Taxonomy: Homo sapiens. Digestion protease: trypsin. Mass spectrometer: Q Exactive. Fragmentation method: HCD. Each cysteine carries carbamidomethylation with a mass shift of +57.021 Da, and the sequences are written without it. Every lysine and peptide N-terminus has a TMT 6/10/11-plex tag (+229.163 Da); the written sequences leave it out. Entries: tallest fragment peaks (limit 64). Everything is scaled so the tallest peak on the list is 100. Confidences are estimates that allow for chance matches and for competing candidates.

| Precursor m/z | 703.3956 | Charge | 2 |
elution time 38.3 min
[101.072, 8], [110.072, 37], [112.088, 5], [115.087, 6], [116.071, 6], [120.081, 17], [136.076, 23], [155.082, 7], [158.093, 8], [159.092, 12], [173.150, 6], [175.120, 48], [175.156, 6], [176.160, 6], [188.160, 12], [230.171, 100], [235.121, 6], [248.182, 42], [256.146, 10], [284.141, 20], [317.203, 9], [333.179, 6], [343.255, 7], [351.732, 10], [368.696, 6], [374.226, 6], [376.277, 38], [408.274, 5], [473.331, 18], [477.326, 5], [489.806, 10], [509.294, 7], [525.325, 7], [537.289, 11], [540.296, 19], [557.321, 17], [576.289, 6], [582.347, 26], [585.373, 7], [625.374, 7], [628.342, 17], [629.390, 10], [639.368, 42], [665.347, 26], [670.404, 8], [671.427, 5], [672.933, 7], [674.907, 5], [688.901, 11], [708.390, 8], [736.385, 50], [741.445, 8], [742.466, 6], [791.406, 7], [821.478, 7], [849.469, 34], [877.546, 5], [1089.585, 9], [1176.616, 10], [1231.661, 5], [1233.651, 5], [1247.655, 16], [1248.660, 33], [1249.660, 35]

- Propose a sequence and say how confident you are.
  SGYQALPWVR 99%

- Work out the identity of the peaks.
  m/z 230.171: intact tag
m/z 736.385: b5
m/z 175.120: y1
m/z 849.469: b6
m/z 665.347: b4
m/z 136.076: Y immonium
m/z 540.296: y4-NH3
m/z 557.321: y4
m/z 159.092: W immonium
m/z 537.289: b3
m/z 1089.585: y9
m/z 317.203: b1
m/z 741.445: y6
m/z 670.404: y5
m/z 158.093: y1-NH3
m/z 708.390: a5
m/z 101.072: Q immonium
m/z 821.478: a6
m/z 509.294: a3
m/z 374.226: b2
m/z 1231.661: b9
m/z 112.088: R-NH3 immonium

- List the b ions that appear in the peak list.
  b1, b2, b3, b4, b5, b6 and b9.

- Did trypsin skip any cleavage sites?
  No missed sites.

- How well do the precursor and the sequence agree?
  The computed m/z is 703.3931; the error is therefore +3.5 ppm.